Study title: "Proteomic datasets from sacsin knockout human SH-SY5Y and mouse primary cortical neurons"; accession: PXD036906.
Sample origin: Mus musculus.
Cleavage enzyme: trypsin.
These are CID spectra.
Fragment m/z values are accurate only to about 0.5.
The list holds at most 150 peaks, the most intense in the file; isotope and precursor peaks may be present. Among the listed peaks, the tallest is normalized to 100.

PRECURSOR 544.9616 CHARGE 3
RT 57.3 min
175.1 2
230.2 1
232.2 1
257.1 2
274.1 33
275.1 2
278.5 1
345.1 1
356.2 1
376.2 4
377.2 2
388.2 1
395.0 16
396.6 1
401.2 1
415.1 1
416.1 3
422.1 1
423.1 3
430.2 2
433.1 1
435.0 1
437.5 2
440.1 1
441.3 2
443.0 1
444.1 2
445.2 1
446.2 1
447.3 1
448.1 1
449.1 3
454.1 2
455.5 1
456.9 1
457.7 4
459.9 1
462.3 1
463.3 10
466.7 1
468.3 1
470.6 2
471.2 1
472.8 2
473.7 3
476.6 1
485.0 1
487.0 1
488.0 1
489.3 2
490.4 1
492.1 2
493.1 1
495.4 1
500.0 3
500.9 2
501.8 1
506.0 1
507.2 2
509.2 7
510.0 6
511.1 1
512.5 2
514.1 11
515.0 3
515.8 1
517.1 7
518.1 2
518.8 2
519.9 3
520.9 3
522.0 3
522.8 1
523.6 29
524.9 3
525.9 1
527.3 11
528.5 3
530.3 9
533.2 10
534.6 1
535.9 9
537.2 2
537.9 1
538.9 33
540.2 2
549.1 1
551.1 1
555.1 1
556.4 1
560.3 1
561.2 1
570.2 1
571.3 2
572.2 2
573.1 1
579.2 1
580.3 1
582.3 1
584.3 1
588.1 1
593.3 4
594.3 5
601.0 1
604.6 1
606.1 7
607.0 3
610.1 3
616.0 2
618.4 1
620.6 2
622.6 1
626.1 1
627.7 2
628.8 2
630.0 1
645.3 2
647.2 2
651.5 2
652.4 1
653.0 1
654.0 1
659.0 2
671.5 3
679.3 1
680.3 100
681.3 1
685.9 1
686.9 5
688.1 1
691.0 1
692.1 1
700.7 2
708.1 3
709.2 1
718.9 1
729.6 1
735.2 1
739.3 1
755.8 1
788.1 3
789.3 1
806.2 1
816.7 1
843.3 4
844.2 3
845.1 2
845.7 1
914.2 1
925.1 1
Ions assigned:
b10(2+) 680.3
y2 274.1
precursor-H2O(3+) 538.9
b5(2+) 395.0
y5-H2O 527.3
b6(2+) 463.3
b7-H2O(2+) 535.9
y5-H2O iso1 528.5
y8(2+) 473.7
b2 430.2
Sequence: (+229.16)-LSWATHYVGDVR (98%)
Precursor error: +0.4 ppm; Share of listed intensity explained: 43%; Backbone bonds with an ion: 5 of 11; Source protein: FAD-dependent oxidoreductase domain-containing protein 2 (Foxred2, Q3USW5); Observed mass: 1631.863 Da